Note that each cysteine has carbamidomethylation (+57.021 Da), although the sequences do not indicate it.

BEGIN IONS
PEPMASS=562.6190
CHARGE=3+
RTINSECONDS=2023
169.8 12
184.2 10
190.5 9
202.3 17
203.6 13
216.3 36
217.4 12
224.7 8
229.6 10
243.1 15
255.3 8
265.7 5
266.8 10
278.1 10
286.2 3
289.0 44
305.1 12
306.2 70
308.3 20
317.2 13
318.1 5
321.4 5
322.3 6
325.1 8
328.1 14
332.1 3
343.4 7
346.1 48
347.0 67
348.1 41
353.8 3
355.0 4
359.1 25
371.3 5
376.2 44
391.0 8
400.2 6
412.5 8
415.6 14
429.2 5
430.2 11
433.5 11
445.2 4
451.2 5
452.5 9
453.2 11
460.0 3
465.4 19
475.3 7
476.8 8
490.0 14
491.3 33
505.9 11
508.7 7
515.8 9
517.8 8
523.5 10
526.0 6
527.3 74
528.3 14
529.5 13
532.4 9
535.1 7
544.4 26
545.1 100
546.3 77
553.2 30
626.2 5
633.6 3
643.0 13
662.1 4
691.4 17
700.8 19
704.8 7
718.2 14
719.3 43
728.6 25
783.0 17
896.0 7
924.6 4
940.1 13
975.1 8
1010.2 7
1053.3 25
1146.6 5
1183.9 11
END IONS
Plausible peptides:
1) TFDPSKTYLSLEER, very strong
Monoisotopic mass: 1684.8308 Da | Error: +2.6 ppm | Cleavages seen: 4 of 13 | Protein's organism: Trichococcus patagoniensis | Observed mass: 1684.835 Da | Order not fixed by the main ion series: T1-F2, P4-K6, T7-L9, S10-R14
Peak annotations: y5²⁺ = 317.2; y8²⁺ = 505.9; y11²⁺ = 662.1; y12²⁺ = 719.3; b9²⁺ = 527.3; y2-H2O = 286.2; b3-H2O = 346.1

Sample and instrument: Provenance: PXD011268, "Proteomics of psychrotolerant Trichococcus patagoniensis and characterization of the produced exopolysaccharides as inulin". The biological material was derived from Trichococcus patagoniensis. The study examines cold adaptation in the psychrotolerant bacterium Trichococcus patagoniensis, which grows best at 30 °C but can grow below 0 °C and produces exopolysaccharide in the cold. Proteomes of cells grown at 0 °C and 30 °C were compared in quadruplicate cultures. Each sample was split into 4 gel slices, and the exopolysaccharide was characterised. Sample details: strain: DSM 18806T; material: cells; treatment: growth at 30 °C; extract: French press lysate, in-gel tryptic digest; fraction: gel slice c. Enzymatic digestion was performed using trypsin. MS instrument: LTQ Orbitrap | fragmentation: CID. Low-resolution MS/MS; allow 0.5 m/z on fragment masses.